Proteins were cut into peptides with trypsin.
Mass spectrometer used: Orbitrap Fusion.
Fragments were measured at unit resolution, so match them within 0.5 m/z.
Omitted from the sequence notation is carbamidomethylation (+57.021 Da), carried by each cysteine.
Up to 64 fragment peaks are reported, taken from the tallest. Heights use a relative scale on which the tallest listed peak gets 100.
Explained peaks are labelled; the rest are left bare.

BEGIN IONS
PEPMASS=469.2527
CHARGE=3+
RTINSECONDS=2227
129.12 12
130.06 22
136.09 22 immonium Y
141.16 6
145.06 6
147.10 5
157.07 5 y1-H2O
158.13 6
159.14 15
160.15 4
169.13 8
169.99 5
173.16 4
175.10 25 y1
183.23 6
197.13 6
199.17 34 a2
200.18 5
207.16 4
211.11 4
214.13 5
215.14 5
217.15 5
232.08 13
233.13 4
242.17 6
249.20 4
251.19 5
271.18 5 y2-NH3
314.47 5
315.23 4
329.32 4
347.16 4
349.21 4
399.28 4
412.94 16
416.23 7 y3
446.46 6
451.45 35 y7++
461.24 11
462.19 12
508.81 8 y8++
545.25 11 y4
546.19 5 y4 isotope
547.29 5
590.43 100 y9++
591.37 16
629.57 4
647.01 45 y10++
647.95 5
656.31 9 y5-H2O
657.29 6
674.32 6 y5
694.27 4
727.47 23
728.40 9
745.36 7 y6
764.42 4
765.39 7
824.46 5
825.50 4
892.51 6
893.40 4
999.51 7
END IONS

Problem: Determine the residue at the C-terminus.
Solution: Arginine, i.e. R.

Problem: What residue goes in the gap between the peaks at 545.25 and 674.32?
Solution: The difference is 129.07, which corresponds to glutamate (E), residue mass 129.04.

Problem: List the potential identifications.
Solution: LLYDRAEEQIR
Posterior probability: 0.99

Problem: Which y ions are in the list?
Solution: y1, y3, y4, y5, y6, y7, y8, y9 and y10.

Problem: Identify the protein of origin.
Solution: PgPepO oligopeptidase Metallo peptidase MEROPS family M13 (MSMEI_0227, I7FCS2), residues 59 to 69.

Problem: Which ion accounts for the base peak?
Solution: The annotation at m/z 590.43 is y9++, which stands for the last 9 residues (YDRAEEQIR), charge 2+.